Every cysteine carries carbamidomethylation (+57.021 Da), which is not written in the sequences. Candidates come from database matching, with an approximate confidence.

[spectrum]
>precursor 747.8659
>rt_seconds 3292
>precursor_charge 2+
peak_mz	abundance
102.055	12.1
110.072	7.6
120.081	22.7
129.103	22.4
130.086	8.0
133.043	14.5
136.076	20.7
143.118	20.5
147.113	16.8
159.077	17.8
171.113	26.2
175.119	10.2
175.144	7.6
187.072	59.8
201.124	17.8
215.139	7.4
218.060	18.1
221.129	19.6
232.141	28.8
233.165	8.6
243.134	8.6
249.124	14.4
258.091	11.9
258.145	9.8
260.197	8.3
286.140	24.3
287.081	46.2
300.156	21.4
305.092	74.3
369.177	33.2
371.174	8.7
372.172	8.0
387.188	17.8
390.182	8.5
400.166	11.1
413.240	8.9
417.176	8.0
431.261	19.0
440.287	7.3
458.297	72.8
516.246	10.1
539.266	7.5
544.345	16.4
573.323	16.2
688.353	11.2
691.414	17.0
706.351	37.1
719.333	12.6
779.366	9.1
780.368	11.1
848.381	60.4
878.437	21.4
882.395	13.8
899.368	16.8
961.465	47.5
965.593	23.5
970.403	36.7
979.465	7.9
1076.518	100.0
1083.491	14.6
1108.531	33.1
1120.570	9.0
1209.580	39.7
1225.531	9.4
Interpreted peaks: y1 at 147.11, y2 at 260.20, y4 at 458.30, y5 at 573.32, y6 at 688.35, y7 at 848.38, y8 at 961.47, y9 at 1108.53, y10 at 1209.58, b2 at 187.07, b3 at 286.14, b4 at 387.19, y1-18 at 129.10, y1-17 at 130.09, y4-18 at 440.29, b4-18 at 369.18, b5-18 at 516.25, a2 at 159.08, a3 at 258.15, imm F at 120.08, imm C(cam) at 133.04
Possible identities:
* DAVTFICDDPTIK, 99%
Mods: only the fixed ones
Calculated monoisotopic mass: 1493.7072 Da
Mass error: +6.7 ppm
Cleavages seen: 10 of 12
Observed mass: 1493.717 Da

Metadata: Biological source: Actinia fragacea. Sample conditions: extract: SDT buffer protein extract, trypsin digest. The proteins underwent trypsin digestion. Precursors were fragmented using HCD; instrument: Q Exactive HF.